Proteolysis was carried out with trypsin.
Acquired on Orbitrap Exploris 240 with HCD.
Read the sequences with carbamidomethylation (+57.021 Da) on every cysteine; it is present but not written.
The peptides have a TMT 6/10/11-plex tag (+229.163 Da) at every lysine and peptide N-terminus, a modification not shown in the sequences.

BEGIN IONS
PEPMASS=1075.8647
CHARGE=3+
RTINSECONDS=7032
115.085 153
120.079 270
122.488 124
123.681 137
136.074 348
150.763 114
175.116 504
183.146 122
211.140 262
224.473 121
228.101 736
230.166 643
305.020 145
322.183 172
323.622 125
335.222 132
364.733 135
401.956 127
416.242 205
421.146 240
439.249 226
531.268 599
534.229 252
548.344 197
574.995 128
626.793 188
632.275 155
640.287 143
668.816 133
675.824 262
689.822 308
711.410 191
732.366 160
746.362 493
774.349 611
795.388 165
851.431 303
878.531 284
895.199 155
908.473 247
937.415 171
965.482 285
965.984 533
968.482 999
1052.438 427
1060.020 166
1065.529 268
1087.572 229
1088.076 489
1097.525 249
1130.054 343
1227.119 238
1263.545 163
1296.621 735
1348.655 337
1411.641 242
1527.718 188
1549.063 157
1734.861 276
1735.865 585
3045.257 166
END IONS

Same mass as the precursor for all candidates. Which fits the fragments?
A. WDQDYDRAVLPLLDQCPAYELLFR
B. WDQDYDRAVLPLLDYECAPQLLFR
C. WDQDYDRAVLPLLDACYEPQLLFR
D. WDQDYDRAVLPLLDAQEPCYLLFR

Choose D, WDQDYDRAVLPLLDAQEPCYLLFR. Ion types: b and y; matched: 16 for A, 16 for B, 16 for C and 18 for D.

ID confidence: 0.99
Peak annotations:
mz,ion
968.482,y7
1296.621,y10
230.166,intact tag
774.349,b4
531.268,b2
965.984,b14^2 isotope
175.116,y1
746.362,b10^2
1088.076,y18^2 isotope
1052.438,b6
136.074,Y immonium
689.822,b9^2
851.431,b12^2
965.482,b14^2
1734.861,y14
120.079,F immonium
534.229,int(PCYL)
1097.525,y8
1411.641,y11
421.146,int(PCY)
1087.572,y18^2
439.249,int(PLLD)
416.242,b1
548.344,y4
711.410,y5
322.183,y2
937.415,b5
640.287,b8^2